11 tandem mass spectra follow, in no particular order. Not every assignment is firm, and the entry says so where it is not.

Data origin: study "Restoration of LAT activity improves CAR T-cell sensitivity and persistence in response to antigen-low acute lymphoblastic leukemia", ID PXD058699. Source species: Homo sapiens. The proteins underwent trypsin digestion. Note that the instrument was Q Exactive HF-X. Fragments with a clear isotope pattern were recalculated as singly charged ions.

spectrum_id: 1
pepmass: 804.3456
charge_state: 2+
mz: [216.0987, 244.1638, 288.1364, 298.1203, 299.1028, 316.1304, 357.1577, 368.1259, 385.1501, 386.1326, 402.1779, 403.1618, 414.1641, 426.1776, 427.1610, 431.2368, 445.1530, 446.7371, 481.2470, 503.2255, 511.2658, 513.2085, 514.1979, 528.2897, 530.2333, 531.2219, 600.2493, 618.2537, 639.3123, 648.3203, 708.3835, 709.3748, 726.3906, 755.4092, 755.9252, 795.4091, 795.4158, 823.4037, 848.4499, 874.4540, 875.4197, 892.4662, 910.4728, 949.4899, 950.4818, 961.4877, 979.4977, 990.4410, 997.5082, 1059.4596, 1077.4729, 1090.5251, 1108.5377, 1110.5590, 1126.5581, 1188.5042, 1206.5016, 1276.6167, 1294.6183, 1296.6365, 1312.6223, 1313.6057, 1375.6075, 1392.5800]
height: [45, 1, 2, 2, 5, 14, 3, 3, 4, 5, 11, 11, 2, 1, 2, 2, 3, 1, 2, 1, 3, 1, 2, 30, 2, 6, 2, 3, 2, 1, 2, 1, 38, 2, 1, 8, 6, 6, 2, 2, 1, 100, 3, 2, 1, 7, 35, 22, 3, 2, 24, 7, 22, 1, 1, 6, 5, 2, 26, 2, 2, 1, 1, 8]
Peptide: SQWESPS(+79.97)PTPSYR(+6.02) (confidence 99%)
PTMs: phosphorylation on S7 and a heavy SILAC label on R13 | Molecular formula: C61[13C]6H97N18O26P | Mass error: +0.4 ppm | Backbone bonds with an ion: 7 of 12 | Source protein: Pre-mRNA-splicing factor ATP-dependent RNA helicase PRP16 (DHX38, Q92620)
Fragment ions:
892.4662 y8-H3PO4
216.0987 b2
726.3906 y6
979.4977 y9-H3PO4
528.2897 y4
1294.6183 y11-H3PO4
1077.4729 y9
1108.5377 y10-H3PO4
990.4410 y8
316.1304 internal-WE
403.1618 internal-WES
402.1779 b3
795.4091 y7-H3PO4
531.2219 b4
1188.5042 y10-H2O
385.1501 b3-NH3
618.2537 b5
511.2658 y4-NH3
288.1364 internal-WE-CO
514.1979 b4-NH3
600.2493 b5-H2O
1059.4596 y9-H2O
708.3835 y6-H2O
431.2368 y3
530.2333 y9-H2O 2+
298.1203 internal-WE-H2O
446.7371 y8-H3PO4 2+
513.2085 b4-H2O
503.2255 a4

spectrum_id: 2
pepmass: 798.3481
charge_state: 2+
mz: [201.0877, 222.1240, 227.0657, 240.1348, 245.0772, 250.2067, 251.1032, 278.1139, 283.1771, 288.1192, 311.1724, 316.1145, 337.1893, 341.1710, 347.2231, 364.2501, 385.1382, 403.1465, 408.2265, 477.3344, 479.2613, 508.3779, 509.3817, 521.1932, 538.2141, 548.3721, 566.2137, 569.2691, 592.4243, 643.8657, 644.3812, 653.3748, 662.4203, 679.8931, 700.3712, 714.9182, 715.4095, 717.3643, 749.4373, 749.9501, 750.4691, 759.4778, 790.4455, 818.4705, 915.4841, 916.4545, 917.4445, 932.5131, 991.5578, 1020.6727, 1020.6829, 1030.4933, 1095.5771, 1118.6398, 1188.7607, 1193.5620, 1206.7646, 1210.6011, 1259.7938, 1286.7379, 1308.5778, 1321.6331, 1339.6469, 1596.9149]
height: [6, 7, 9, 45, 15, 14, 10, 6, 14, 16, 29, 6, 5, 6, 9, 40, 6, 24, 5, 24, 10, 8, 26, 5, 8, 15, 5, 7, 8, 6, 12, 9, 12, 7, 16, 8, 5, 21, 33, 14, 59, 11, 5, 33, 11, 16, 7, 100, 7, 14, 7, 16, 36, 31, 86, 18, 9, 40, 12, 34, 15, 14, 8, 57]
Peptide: SAEDYNS(+79.97)SNALNVK(+4.03) (confidence 90%) or SAEDYNSS(+79.97)NALNVK(+4.03) (confidence 10%)
PTMs: phosphorylation on S7 and a SILAC label on K14 | Molecular formula: C62H95[2H]4N18O29P | Mass error: +0.2 ppm | Backbone bonds with an ion: 9 of 13 | Source protein: Serine/threonine-protein kinase PAK 1 (PAK1, Q13153)
Fragment ions (first sequence):
932.5131 y9-H3PO4
364.2501 y3
1210.6011 y11-H3PO4
1095.5771 y10-H3PO4
818.4705 y8-H3PO4
477.3344 y4
403.1465 b4
1193.5620 y10
916.4545 y8
1030.4933 y9
288.1192 b3
548.3721 y5
1308.5778 y11
245.0772 internal-ED
250.2067 y2
662.4203 y6
227.0657 internal-ED-H2O
347.2231 y3-NH3
1339.6469 y12-H3PO4
538.2141 a5
316.1145 internal-AED
201.0877 internal-AE
385.1382 b4-H2O
278.1139 internal-YN
566.2137 b5

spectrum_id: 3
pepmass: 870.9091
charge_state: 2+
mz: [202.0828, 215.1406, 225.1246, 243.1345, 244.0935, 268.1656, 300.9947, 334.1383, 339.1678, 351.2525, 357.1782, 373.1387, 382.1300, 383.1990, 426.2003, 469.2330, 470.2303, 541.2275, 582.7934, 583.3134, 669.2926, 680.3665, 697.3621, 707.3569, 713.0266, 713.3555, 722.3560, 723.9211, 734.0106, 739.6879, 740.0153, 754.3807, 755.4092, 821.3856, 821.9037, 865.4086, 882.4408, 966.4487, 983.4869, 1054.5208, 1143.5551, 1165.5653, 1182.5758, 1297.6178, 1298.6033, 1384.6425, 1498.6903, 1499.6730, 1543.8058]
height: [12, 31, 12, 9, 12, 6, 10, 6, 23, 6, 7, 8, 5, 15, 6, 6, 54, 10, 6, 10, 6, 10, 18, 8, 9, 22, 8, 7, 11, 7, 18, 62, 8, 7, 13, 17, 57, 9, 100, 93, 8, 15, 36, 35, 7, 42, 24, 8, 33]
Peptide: EINSDQATQGNISSDR(+6.02) (confidence 99%)
PTMs: a heavy SILAC label on R16 | Molecular formula: C61[13C]6H111N23O31 | Mass error: +1.1 ppm | Backbone bonds with an ion: 12 of 15 | Source protein: Sister chromatid cohesion protein PDS5 homolog A (PDS5A, Q29RF7)
Fragment ions:
983.4869 y9
1054.5208 y10
754.3807 y7
882.4408 y8
470.2303 y4
1384.6425 y13
1182.5758 y11
1297.6178 y12
215.1406 a2
1498.6903 y14
339.1678 b3-H2O
697.3621 y6
865.4086 y8-NH3
1165.5653 y11-NH3
383.1990 y3
225.1246 b2-H2O
244.0935 internal-DQ
202.0828 internal-NS
541.2275 b5-H2O
583.3134 y5
243.1345 b2
966.4487 y9-NH3
357.1782 b3
582.7934 y11-H2O 2+
426.2003 b4-H2O
669.2926 b6-H2O

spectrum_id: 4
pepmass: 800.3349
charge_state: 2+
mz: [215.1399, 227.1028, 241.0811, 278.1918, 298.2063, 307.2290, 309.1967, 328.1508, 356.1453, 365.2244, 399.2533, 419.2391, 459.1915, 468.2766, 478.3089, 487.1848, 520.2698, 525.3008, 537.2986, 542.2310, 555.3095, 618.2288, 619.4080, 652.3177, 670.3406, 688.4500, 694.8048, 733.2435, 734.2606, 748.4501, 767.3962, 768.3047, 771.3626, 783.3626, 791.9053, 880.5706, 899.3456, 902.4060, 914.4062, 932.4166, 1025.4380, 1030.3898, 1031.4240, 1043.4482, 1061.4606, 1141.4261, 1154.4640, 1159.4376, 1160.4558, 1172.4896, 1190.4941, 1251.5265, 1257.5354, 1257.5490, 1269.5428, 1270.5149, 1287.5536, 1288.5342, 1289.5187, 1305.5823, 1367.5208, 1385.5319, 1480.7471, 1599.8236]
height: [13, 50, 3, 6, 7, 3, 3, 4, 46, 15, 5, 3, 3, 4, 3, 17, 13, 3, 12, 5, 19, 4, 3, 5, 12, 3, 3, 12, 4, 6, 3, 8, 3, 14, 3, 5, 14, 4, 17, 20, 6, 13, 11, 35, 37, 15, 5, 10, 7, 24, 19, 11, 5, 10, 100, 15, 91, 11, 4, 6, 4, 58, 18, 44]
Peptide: LTPEEMMDSS(+79.97)TFK(+4.03) (confidence 75%) or LTPEEMMDS(+79.97)STFK(+4.03) (confidence 20%)
Source protein: Nipped-B-like protein (NIPBL, Q6KC79)
Fragment ions (first sequence):
1287.5536 y11-H3PO4
1385.5319 y11
356.1453 internal-PEE
1061.4606 y9-H3PO4
932.4166 y8-H3PO4
555.3095 y5-H3PO4
1190.4941 y10-H3PO4
487.1848 internal-PEEM
1141.4261 y9-H2O
899.3456 y7
215.1399 b2
1030.3898 y8
670.3406 y6-H3PO4
1159.4376 y9
768.3047 y6
298.2063 y2
399.2533 y3
468.2766 y4-H3PO4
1367.5208 y11-H2O
328.1508 internal-TPE
618.2288 internal-PEEMM
694.8048 y12-H3PO4 2+

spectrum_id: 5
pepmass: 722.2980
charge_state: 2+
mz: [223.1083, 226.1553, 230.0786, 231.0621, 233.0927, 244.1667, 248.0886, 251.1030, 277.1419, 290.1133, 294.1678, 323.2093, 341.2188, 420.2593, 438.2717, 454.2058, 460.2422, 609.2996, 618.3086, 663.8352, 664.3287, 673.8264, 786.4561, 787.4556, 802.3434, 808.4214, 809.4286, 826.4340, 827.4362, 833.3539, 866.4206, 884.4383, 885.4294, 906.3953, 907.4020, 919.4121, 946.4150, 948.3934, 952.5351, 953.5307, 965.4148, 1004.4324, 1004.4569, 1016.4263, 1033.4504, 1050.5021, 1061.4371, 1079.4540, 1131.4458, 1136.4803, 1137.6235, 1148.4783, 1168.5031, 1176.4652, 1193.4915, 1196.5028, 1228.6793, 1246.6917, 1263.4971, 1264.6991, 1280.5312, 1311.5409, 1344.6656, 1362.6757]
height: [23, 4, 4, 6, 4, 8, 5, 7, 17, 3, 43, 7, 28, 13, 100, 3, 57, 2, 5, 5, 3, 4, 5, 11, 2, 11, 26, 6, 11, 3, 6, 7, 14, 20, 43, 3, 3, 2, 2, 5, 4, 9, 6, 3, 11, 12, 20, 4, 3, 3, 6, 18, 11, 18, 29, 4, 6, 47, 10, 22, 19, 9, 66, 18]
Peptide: YSGGNYR(+6.02)DNYDN (confidence 99%)
PTMs: a heavy SILAC label on R7 | Molecular formula: C54[13C]6H80N18O24 | Mass error: +1.4 ppm | Backbone bonds with an ion: 10 of 11 | Source protein: RNA-binding protein 3 (RBM3, P98179)
Fragment ions:
1193.4915 y10
223.1083 a2
1061.4371 y8-H2O
1280.5312 y11
1176.4652 y10-NH3
1033.4504 b9
1263.4971 y11-NH3
1311.5409 b11
251.1030 b2
231.0621 y2-NH3
248.0886 y2
1196.5028 b10
233.0927 b2-H2O
965.4148 y7
230.0786 y2-H2O
1079.4540 y8
290.1133 b3-H2O
1016.4263 b9-NH3
919.4121 b8
1136.4803 y9
948.3934 y7-NH3
802.3434 y6

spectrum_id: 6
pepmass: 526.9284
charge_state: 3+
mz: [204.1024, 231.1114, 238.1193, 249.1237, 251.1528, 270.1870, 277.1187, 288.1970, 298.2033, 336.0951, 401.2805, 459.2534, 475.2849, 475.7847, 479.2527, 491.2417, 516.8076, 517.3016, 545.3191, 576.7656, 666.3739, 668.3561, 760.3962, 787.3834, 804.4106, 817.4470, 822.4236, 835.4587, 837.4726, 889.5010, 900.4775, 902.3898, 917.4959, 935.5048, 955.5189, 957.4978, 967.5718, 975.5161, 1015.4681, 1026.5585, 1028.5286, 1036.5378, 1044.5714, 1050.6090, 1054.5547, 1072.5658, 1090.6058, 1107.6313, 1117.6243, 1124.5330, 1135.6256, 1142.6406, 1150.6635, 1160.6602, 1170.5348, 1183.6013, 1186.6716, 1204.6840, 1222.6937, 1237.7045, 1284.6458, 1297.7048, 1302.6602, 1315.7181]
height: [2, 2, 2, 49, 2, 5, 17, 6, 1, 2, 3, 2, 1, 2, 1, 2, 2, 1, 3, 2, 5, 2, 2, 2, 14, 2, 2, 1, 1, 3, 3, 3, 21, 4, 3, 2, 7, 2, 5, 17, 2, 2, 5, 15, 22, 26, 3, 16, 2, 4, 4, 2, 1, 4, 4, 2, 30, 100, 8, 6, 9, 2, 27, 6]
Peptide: FEPGT(+79.97)QR(+6.02)FELHK(+4.03) (confidence 99%)
PTMs: phosphorylation on T5, a heavy SILAC label on R7 and a SILAC label on K12 | Molecular formula: C62[13C]6H98[2H]4N19O22P | Mass error: -0.2 ppm | Backbone bonds with an ion: 5 of 11
Fragment ions:
1204.6840 y10-H3PO4
249.1237 a2
1302.6602 y10
277.1187 b2
1107.6313 y9-H3PO4
1050.6090 y8-H3PO4
804.4106 b7-H3PO4
1284.6458 y10-H2O
967.5718 y7
288.1970 y2
270.1870 y2-H2O
902.3898 b7
401.2805 y3
336.0951 internal-PGT(+79.97)
251.1528 internal-LH
475.7847 y7-H2O 2+ isotope
475.2849 y7-H2O 2+

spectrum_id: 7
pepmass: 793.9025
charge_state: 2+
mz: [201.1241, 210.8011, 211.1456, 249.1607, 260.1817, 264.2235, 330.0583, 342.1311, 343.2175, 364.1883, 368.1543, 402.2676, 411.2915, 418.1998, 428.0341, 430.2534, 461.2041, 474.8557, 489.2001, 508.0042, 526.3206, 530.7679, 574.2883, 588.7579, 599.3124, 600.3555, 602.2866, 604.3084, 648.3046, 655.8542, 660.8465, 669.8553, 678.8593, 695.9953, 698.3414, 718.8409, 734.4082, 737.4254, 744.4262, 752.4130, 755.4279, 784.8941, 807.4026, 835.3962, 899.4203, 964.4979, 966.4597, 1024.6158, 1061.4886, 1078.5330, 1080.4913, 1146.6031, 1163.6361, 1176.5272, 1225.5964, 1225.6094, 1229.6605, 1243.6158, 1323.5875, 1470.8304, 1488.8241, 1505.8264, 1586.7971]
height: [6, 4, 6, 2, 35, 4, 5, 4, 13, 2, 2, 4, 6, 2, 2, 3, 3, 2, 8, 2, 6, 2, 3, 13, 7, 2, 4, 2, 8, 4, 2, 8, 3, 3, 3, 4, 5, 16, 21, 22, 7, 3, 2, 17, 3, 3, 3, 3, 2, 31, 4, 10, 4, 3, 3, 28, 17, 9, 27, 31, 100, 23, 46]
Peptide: R(+6.02)PT(+79.97)SGLHPEDFIK(+4.03) (confidence 95%) or R(+6.02)PTS(+79.97)GLHPEDFIK(+4.03) (confidence 5%)
PTMs: a heavy SILAC label on R1, phosphorylation on T3 and a SILAC label on K13 | Molecular formula: C61[13C]6H102[2H]4N19O23P | Mass error: +0.3 ppm | Backbone bonds with an ion: 8 of 12 | Source protein: Breast cancer type 1 susceptibility protein (BRCA1, P38398)
Fragment ions (first sequence):
1586.7971 precursor
260.1817 b2
1078.5330 b10-H3PO4
1225.6094 b11-H3PO4
1323.5875 b11
752.4130 y6
835.3962 b7
1229.6605 y11-H3PO4
737.4254 b7-H3PO4
343.2175 b3-H3PO4
588.7579 b10 2+
1146.6031 y10
669.8553 b12-H3PO4 2+
489.2001 internal-PEDF
411.2915 y3
526.3206 y4
734.4082 y6-H2O
602.2866 internal-PEDFI
264.2235 y2
718.8409 b12 2+
342.1311 internal-PED
784.8941 precursor-H2O 2+
698.3414 b6
430.2534 b4-H3PO4
1176.5272 b10
1061.4886 b9
418.1998 b7 2+
600.3555 b6-H3PO4
807.4026 a7

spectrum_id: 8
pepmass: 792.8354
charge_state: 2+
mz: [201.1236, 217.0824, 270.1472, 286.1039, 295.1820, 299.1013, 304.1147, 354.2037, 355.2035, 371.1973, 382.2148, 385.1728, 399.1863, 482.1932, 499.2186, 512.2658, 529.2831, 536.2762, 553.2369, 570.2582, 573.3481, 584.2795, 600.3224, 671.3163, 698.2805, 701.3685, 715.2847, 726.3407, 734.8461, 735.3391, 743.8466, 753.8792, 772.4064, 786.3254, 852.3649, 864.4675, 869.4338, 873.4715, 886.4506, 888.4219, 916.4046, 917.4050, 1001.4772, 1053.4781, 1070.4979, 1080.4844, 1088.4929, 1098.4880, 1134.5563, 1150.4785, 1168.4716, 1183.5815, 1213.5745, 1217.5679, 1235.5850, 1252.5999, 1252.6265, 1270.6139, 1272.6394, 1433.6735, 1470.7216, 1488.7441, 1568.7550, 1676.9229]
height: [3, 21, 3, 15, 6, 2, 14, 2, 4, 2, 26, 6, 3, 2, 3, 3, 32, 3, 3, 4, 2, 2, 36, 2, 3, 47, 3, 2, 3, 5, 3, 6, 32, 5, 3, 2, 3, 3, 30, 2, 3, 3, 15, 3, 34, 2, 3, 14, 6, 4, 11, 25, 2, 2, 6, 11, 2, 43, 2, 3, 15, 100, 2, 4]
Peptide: SESLS(+79.97)DNATAFSNR(+6.02) (confidence 99%)
PTMs: phosphorylation on S5 and a heavy SILAC label on R14 | Molecular formula: C54[13C]6H96N19O29P | Mass error: +0.1 ppm | Backbone bonds with an ion: 11 of 13 | Source protein: Vesicle-associated membrane protein 4 (VAMP4, O75379)
Fragment ions:
701.3685 y6
1270.6139 y12-H3PO4
600.3224 y5
1070.4979 y10-H3PO4
529.2831 y4
772.4064 y7
886.4506 y8
382.2148 y3
1183.5815 y11-H3PO4
217.0824 b2
286.1039 b3-H2O
1001.4772 y9
304.1147 b3
1168.4716 y10
295.1820 y2
786.3254 b8-H3PO4
743.8466 precursor-H3PO4 2+
715.2847 b7-H3PO4
201.1236 internal-SL
399.1863 b4-H2O

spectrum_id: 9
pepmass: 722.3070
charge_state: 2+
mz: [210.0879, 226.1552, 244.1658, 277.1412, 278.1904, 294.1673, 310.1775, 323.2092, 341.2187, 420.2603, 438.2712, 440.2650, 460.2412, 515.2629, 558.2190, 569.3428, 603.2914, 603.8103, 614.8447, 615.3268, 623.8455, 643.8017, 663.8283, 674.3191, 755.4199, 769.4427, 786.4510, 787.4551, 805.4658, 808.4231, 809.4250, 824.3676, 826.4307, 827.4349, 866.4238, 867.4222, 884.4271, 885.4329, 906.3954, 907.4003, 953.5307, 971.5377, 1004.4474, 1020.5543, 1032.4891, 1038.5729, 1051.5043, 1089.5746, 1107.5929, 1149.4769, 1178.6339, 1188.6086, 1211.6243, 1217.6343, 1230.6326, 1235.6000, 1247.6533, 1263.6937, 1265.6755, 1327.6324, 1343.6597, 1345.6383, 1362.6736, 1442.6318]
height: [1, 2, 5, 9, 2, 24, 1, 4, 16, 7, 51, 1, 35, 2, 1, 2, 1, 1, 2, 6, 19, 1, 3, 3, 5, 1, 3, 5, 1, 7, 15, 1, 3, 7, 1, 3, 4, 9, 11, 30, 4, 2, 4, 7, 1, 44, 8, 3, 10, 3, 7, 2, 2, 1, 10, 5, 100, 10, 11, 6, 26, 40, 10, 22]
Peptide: S(+79.97)AS(+79.97)PSVGEER(+6.02)PR(+6.02) (confidence 80%) or something else (confidence 20%)
Fragment ions:
1038.5729 y9
1107.5929 y10-H3PO4
1178.6339 y11-H3PO4
1020.5543 y9-H2O
755.4199 y6
278.1904 y2
603.2914 y10 2+

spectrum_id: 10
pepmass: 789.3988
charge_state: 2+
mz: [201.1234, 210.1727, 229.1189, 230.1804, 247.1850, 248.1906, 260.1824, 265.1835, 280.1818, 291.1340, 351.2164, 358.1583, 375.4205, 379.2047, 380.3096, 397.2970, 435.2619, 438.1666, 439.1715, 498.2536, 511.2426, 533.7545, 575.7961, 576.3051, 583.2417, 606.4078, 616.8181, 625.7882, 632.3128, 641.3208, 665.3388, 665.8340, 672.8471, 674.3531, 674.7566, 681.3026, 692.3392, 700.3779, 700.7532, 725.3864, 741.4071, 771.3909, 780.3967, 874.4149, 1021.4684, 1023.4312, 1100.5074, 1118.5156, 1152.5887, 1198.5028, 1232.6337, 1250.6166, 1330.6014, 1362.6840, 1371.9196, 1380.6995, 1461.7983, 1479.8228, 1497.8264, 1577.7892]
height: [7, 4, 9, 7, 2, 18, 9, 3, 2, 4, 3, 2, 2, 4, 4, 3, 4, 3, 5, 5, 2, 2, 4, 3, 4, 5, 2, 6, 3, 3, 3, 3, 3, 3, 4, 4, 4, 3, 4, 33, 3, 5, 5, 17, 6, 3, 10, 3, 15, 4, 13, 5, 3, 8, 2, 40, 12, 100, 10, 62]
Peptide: R(+6.02)PETWES(+79.97)PEK(+4.03)PK(+4.03) (confidence 75%) or R(+6.02)PET(+79.97)WESPEK(+4.03)PK(+4.03) (confidence 5%) or something else (confidence 20%)
Fragment ions (first sequence):
1577.7892 precursor
248.1906 y2
874.4149 b7-H3PO4
1232.6337 b10-H3PO4
1100.5074 b9-H3PO4
260.1824 b2
230.1804 y2-H2O
780.3967 precursor-H2O 2+
606.4078 y5
1198.5028 b9
380.3096 y3
1330.6014 b10
665.3388 b11-H3PO4 2+
616.8181 b10-H3PO4 2+

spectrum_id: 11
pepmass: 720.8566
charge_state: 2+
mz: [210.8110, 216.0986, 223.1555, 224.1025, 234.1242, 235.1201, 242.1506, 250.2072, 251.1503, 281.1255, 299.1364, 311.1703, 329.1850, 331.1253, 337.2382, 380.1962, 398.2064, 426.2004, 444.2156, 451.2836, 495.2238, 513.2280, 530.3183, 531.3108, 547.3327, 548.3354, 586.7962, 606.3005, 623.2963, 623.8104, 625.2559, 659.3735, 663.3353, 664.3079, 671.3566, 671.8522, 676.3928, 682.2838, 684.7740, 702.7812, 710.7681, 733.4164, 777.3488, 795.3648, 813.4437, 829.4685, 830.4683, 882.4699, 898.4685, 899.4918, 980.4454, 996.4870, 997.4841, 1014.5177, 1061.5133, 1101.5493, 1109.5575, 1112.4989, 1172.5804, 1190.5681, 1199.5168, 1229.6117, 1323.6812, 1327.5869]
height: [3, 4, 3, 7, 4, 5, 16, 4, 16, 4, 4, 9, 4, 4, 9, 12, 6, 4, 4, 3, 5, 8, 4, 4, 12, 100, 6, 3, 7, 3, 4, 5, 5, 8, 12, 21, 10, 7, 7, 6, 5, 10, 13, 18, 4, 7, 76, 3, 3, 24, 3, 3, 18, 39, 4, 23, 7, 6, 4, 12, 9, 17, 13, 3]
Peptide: LHEYNTQFQEK(+4.03) (confidence 55%) or something else (confidence 45%)
Fragment ions:
251.1503 b2
1190.5681 y9
380.1962 b3
664.3079 y10 2+
1061.5133 y8
223.1555 a2
898.4685 y7